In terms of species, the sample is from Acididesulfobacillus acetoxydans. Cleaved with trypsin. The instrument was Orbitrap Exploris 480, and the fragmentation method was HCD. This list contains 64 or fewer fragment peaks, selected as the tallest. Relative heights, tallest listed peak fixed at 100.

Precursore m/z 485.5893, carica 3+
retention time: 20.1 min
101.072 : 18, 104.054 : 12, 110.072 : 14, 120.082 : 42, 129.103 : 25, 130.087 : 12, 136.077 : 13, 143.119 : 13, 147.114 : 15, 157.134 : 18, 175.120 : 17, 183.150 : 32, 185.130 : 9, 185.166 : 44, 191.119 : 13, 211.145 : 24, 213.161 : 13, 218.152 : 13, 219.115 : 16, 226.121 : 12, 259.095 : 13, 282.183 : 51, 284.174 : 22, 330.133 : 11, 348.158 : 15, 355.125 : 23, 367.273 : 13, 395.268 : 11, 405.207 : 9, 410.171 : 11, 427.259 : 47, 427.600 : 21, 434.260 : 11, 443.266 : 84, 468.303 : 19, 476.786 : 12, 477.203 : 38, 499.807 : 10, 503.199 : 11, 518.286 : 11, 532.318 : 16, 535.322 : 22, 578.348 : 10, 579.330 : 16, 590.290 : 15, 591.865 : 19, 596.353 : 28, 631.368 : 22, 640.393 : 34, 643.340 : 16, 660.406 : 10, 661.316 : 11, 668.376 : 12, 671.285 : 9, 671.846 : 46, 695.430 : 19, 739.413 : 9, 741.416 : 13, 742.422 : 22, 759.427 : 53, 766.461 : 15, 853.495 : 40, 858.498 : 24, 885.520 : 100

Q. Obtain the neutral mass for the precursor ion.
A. 1453.746 Da, i.e. (m/z − 1.00728) × 3.

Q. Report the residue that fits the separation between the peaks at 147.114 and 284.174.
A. With a residue mass of 137.059, histidine (H) matches the gap of 137.060.

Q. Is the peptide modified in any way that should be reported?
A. No reportable modification.

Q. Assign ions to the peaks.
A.
101.072	a1
104.054	immonium M
110.072	immonium H
129.103	y1-H2O
130.087	y1-NH3
147.114	y1
284.174	y2
355.125	b3-NH3
476.786	y9++
503.199	b4
579.330	y5-NH3
596.353	y5
671.285	b6-H2O
695.430	y6
766.461	y7
853.495	y8

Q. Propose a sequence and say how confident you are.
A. QENMVSAVQALHK, probability 99%
Apparently also in the isolation window: FAEEIAPLAIPQKKGEAK (4+), giving y2 218.152, b2 219.115, b3 348.158, b4 477.203, b5 590.290, y6 660.406, y8 885.520